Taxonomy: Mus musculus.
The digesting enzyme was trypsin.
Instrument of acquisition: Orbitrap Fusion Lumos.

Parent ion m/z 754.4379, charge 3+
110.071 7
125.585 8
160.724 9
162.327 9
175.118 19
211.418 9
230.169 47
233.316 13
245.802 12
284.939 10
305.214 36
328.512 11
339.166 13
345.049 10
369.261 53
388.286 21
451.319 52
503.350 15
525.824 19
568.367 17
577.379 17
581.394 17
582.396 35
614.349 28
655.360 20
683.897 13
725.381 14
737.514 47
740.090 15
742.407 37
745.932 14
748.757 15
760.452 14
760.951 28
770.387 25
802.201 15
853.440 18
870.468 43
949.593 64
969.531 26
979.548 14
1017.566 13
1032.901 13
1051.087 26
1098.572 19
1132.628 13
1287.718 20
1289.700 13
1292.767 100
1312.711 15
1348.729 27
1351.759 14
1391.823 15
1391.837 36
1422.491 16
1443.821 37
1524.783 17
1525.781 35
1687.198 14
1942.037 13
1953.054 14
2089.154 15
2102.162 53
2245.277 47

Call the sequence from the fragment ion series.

Converting the precursor at m/z 754.4379 (3+) to neutral mass gives 2260.292 Da.

The y-ion series, read from the C-terminus, with a start of 19.018 (water plus a proton):
y1 451.319: +432.301 = K(+304.21)
y2 614.349: +163.030 = M(+31.99)
y3 742.407: +128.058 = Q
y4 870.468: +128.061 = Q
y5 969.531: +99.063 = V
y6 1098.572: +129.041 = E
y8 1312.711: +214.139 = a gap that fits L/I + T (order open)
y10 1524.783: +212.072 = a gap that fits D + P (order open)
Last y ion to whole peptide (MH+): 736.52 = K(+304.21) with the terminal +304.21

b-ion series, N-terminus onward, starting at 1.007 (a proton):
b1 737.514: +736.507 = K(+304.21) with the terminal +304.21
b3 949.593: +212.079 = a gap that fits D + P (order open)
b 1292.767: +343.174 = a gap of unknown composition
b 1391.837: +99.070 = V

So far the sequence reads (tmtpro)-K(tmtpro)[212.079][214.139]EVQQM(diox)K(tmtpro), with masses in place of the unread parts.

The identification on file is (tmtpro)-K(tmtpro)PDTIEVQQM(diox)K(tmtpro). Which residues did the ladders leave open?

The gap of 212.079 is PD, calculated 212.080.
The gap of 214.139 is TI, calculated 214.132.
The whole peptide comes to 2260.292 Da, against 2260.292 measured.

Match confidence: 0.90
Interpreted peaks: 451.319: y1, 614.349: y2, 742.407: y3, 870.468: y4, 969.531: y5, 1098.572: y6, 1312.711: y8, 1524.783: y10, 737.514: b1, 369.261: b1++, 949.593: b3, 525.824: b4++, 1292.767: b6, 1391.837: b7, 760.452: b8++, 725.381: y3-NH3, 853.440: y4-NH3, 748.757: prec-NH3+++, 305.214: tag ion